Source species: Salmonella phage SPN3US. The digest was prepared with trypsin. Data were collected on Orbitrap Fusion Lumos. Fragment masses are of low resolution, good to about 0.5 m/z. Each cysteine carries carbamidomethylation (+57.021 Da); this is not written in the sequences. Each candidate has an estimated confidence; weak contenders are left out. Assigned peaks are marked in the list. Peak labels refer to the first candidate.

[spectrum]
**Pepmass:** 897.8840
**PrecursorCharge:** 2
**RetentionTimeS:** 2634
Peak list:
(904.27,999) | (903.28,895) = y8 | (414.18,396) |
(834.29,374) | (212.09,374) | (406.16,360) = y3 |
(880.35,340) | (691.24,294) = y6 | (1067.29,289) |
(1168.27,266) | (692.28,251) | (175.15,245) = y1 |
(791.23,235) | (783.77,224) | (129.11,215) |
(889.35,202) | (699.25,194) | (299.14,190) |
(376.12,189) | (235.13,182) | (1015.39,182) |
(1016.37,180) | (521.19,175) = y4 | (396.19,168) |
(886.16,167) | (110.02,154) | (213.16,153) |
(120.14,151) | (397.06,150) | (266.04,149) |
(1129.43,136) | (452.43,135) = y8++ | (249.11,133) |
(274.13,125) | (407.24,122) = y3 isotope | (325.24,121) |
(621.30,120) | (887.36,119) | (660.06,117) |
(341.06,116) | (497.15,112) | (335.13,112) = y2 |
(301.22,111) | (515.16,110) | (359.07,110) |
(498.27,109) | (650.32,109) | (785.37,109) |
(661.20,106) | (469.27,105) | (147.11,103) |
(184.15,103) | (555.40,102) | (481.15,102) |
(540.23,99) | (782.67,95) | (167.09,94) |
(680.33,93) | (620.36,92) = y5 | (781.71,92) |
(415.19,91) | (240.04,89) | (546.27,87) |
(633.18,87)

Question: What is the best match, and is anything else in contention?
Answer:
#1 VDPNSDTYPDAVDACR (0.99)

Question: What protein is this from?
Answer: Uncharacterized protein (SPN3US_0116, G5DEK9), residues 43 to 58.

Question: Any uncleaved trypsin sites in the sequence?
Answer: Missed cleavages: none.